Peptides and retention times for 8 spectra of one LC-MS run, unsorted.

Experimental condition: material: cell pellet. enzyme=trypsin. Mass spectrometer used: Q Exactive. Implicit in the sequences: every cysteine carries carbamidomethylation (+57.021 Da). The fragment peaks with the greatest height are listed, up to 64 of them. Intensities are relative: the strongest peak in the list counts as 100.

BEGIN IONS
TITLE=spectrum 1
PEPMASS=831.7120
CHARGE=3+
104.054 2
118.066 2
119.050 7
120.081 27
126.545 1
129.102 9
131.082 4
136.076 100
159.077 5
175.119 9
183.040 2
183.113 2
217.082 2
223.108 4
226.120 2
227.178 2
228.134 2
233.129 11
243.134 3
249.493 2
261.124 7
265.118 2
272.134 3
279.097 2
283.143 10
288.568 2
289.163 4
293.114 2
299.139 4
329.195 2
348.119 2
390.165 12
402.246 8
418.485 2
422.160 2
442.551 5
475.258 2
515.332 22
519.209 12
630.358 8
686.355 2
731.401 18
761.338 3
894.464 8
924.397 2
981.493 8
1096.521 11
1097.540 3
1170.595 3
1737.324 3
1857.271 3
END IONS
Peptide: FYPYEELEYYDSYTDILNR, confident
What each peak is: [(136.076, "imm(Y)"), (120.081, "imm(F)"), (515.332, "y4"), (731.401, "y6"), (390.165, "internal PYE"), (519.209, "internal PYEE"), (233.129, "internal YP-CO"), (1096.521, "y9"), (283.143, "a2"), (175.119, "y1"), (402.246, "y3"), (630.358, "y5"), (894.464, "y7"), (981.493, "y8"), (261.124, "internal YP"), (289.163, "y2"), (243.134, "internal EL"), (272.134, "y2-NH3"), (761.338, "internal PYEELE"), (924.397, "b7-H2O"), (228.134, "internal LN"), (227.178, "internal IL"), (217.082, "internal TD"), (293.114, "internal YE"), (265.118, "internal YT"), (279.097, "internal YD")]
Recorded at 77.4 min

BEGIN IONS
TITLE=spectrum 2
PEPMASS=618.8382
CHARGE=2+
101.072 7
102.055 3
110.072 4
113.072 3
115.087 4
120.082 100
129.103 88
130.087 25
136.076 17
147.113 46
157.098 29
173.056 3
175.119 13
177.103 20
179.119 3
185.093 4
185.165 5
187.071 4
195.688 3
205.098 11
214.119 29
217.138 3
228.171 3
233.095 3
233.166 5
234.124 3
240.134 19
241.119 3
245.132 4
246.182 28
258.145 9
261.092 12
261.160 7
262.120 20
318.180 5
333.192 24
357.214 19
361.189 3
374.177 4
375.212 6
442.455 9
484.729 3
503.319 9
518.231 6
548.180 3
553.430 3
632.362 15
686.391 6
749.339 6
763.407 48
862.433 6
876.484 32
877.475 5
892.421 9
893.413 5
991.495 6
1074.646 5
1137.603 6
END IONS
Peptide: VGGFLMEKEVK, confident
What each peak is: [(120.082, "imm(F)"), (129.103, "a2"), (763.407, "y6"), (147.113, "y1"), (876.484, "y7"), (157.098, "b2"), (214.119, "b3"), (246.182, "y2"), (130.087, "y1-NH3"), (333.192, "a4"), (262.120, "internal GGF"), (177.103, "internal GF-CO"), (357.214, "y3-H2O"), (240.134, "internal EK-H2O"), (632.362, "y5"), (261.092, "internal ME"), (205.098, "internal GF"), (258.145, "internal EK"), (503.319, "y4"), (261.160, "internal FL"), (518.231, "internal MEKE"), (991.495, "b9"), (1137.603, "y10"), (318.180, "internal GFL"), (233.166, "internal FL-CO"), (374.177, "internal LME"), (245.132, "internal LM"), (102.055, "imm(E)"), (233.095, "internal ME-CO"), (228.171, "y2-H2O"), (361.189, "b4"), (217.138, "internal LM-CO")]
Recorded at 38.3 min

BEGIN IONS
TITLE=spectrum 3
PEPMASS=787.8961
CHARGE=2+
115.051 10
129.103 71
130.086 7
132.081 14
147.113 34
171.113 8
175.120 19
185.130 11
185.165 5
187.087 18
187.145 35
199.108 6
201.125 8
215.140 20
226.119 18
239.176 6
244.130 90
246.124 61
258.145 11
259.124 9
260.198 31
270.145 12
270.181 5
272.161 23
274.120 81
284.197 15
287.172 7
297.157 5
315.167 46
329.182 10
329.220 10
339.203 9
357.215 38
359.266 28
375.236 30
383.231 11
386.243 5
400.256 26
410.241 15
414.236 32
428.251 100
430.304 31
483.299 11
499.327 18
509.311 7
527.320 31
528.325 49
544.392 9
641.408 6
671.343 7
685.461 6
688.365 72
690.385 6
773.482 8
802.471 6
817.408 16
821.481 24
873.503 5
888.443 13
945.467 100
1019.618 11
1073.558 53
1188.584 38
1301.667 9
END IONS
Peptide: SWLDKGAEPTDTVR, confident
What each peak is: [(945.467, "y9"), (274.120, "b2"), (688.365, "y6"), (246.124, "a2"), (1073.558, "y10"), (357.215, "internal LDK"), (1188.584, "y11"), (414.236, "internal LDKG"), (375.236, "y3"), (175.120, "y1"), (817.408, "y7"), (888.443, "y8"), (1301.667, "y12"), (671.343, "y6-NH3")]
Recorded at 39.1 min

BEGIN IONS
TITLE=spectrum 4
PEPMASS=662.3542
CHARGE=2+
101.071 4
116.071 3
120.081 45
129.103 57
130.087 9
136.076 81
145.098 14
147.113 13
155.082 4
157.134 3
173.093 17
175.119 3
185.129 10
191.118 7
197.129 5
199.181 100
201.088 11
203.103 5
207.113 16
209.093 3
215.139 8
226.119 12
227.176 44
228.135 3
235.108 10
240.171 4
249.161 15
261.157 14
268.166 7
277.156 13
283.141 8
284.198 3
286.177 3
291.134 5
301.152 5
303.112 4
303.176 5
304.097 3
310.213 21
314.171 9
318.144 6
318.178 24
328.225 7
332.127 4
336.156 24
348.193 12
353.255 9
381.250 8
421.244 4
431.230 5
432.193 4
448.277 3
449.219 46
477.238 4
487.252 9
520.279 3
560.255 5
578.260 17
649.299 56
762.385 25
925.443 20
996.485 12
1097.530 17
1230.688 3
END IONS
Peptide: LLTAYIAEMGNK, confident
What each peak is: [(199.181, "a2"), (136.076, "imm(Y)"), (129.103, "y1-H2O"), (649.299, "y6"), (449.219, "y4"), (227.176, "b2"), (762.385, "y7"), (336.156, "internal TAY"), (318.178, "y3"), (310.213, "b3-H2O"), (925.443, "y8"), (578.260, "y5"), (1097.530, "y10"), (173.093, "internal TA"), (207.113, "internal AY-CO"), (249.161, "internal YI-CO"), (145.098, "internal TA-CO"), (261.157, "y2"), (147.113, "y1"), (277.156, "internal YI"), (996.485, "y9"), (348.193, "internal AYI"), (201.088, "internal AE"), (185.129, "internal IA"), (235.108, "internal AY"), (130.087, "y1-NH3"), (314.171, "internal IAE"), (215.139, "internal LT"), (381.250, "b4-H2O"), (268.166, "internal LTA-H2O"), (328.225, "b3"), (318.144, "internal TAY-H2O"), (301.152, "y3-NH3"), (197.129, "internal LT-H2O"), (560.255, "y5-H2O"), (332.127, "internal AEM"), (432.193, "y4-NH3"), (303.112, "internal MGN"), (477.238, "internal YIAE"), (155.082, "internal TA-H2O"), (286.177, "internal LTA"), (157.134, "internal IA-CO")]
Recorded at 54.9 min

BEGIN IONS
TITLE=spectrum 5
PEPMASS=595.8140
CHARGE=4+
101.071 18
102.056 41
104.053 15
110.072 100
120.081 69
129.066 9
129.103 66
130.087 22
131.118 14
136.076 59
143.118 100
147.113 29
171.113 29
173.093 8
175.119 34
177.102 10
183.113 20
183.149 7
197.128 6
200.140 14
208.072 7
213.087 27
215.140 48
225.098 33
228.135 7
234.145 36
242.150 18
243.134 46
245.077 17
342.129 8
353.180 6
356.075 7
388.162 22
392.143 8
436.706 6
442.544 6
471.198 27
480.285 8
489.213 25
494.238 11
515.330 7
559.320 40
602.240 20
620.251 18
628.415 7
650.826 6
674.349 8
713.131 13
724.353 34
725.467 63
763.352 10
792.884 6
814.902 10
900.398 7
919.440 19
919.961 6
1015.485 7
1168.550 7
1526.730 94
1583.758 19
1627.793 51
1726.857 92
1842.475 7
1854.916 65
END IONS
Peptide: AVIEIQVTPEREHGFDALAER, confident
What each peak is: [(143.118, "a2"), (110.072, "imm(H)"), (1526.730, "y13"), (1726.857, "y15"), (120.081, "imm(F)"), (1854.916, "y16"), (1627.793, "y14"), (215.140, "internal IE-CO"), (243.134, "internal IE"), (102.056, "imm(E)"), (559.320, "y5"), (175.119, "y1"), (171.113, "b2"), (471.198, "internal EHGF"), (919.440, "y16-NH3++"), (101.071, "imm(Q)"), (242.150, "internal IQ"), (200.140, "internal QV-CO"), (674.349, "y6"), (228.135, "internal QV"), (650.826, "y11++")]
Likely also present: SHYTMPDEVEDFVSK [z=3] - y1 147.113, b2 225.098, y2 234.145, b3 388.162, y4 480.285, b4 489.213, b5 620.251, y6 724.353
Recorded at 51.4 min

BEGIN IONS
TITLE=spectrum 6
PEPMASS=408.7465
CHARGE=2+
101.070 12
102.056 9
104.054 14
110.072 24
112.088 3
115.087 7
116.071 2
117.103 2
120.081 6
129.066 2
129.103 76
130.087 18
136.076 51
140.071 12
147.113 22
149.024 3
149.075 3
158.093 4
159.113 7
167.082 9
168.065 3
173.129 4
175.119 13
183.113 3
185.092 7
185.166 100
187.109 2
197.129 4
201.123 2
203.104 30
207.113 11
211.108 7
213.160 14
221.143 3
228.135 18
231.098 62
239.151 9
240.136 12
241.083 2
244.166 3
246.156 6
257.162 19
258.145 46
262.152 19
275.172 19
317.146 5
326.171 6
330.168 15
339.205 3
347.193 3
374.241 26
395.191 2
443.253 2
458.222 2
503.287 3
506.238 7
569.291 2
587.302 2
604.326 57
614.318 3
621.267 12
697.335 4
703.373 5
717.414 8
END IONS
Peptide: VITEVQK, confident
What each peak is: [(185.166, "a2"), (129.103, "y1-H2O"), (604.326, "y5"), (258.145, "y2-NH3"), (374.241, "y3"), (147.113, "y1"), (275.172, "y2"), (257.162, "y2-H2O"), (130.087, "y1-NH3"), (330.168, "internal TEV"), (213.160, "b2"), (101.070, "imm(Q)"), (102.056, "imm(E)"), (717.414, "y6"), (503.287, "y4"), (443.253, "b4"), (587.302, "y5-NH3"), (458.222, "internal TEVQ")]
Recorded at 20.6 min

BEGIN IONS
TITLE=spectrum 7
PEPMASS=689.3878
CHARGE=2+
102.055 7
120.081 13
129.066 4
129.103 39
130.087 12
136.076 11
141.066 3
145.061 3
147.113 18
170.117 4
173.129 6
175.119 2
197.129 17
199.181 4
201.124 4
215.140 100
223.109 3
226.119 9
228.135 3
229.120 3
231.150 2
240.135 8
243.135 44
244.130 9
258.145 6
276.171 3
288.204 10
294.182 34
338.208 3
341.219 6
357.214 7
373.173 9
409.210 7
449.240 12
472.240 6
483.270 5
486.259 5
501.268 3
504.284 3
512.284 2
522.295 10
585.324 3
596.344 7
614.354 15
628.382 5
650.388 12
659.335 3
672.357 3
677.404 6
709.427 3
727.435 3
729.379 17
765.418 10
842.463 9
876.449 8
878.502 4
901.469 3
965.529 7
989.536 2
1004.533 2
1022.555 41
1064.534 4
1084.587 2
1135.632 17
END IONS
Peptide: ELIGSLDKLDFK, confident
What each peak is: [(215.140, "a2"), (243.135, "b2"), (1022.555, "y9"), (129.103, "y1-H2O"), (294.182, "y2"), (147.113, "y1"), (1135.632, "y10"), (120.081, "imm(F)"), (130.087, "y1-NH3"), (650.388, "y5"), (765.418, "y6"), (522.295, "y4"), (244.130, "internal DK"), (373.173, "internal GSLD"), (240.135, "internal IGS-H2O"), (357.214, "internal LDK"), (409.210, "y3"), (965.529, "y8"), (102.055, "a1"), (472.240, "internal DKLD"), (173.129, "internal SL-CO"), (258.145, "internal IGS"), (483.270, "y8++"), (878.502, "y7"), (201.124, "internal SL"), (338.208, "b3-H2O"), (504.284, "y4-H2O"), (276.171, "y2-H2O"), (145.061, "internal GS"), (229.120, "internal LD"), (1084.587, "b10")]
Recorded at 55.4 min

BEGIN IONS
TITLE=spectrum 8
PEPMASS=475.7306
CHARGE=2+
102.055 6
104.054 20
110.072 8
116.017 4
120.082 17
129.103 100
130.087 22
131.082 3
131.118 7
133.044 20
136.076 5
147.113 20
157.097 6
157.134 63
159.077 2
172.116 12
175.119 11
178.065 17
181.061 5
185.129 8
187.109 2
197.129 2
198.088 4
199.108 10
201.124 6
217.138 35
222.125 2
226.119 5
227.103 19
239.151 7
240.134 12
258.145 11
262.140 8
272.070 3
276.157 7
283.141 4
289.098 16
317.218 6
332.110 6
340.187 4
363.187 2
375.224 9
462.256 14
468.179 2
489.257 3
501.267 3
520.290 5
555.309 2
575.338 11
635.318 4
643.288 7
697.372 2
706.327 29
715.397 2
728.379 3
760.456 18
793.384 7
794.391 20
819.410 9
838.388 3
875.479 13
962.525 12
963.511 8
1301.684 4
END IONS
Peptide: MLSEDLDK, fairly confident
What each peak is: [(129.103, "y1-H2O"), (217.138, "a2"), (706.327, "y6"), (130.087, "y1-NH3"), (104.054, "imm(M)"), (147.113, "y1"), (819.410, "y7"), (375.224, "y3"), (262.140, "y2"), (332.110, "internal SED"), (102.055, "imm(E)")]
Recorded at 32.1 min